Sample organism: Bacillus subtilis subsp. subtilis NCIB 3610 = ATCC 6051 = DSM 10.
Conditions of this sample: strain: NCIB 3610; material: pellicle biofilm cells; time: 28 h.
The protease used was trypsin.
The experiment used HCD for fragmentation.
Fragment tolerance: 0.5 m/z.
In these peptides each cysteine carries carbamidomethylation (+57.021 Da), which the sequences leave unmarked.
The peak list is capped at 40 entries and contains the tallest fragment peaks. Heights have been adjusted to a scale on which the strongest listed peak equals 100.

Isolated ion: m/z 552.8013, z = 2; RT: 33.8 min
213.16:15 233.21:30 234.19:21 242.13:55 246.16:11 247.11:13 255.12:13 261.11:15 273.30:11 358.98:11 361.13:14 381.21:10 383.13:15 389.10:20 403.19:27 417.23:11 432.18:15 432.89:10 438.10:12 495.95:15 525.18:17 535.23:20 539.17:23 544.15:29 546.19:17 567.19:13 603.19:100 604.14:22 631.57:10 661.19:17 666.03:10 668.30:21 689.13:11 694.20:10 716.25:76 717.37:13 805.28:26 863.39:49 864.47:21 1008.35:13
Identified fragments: 246.16 is y2 +AR; 383.13 is y3 +H; 546.19 is y4 +Y; 603.19 is y5 +G; 716.25 is y6 +L; 863.39 is y7 +F; 432.18 is y7(2+); 242.13 is b3 +GAL; 389.10 is b4 +F; 361.13 is a4; 604.14 is y5+i; 717.37 is y6+i; 864.47 is y7+i
Suggested sequence: GALFLGYHAR
Est. probability: 0.99
Calculated mass: 1103.5876 Da
Precursor mass error: +0.4 ppm
Intensity explained: 50%
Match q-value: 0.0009
From protein: D-aminopeptidase (dppA, P26902)
Protein positions: 97-106
Protein's organism: Bacillus subtilis
Residues the ladder does not order: G1-L3, A9-R10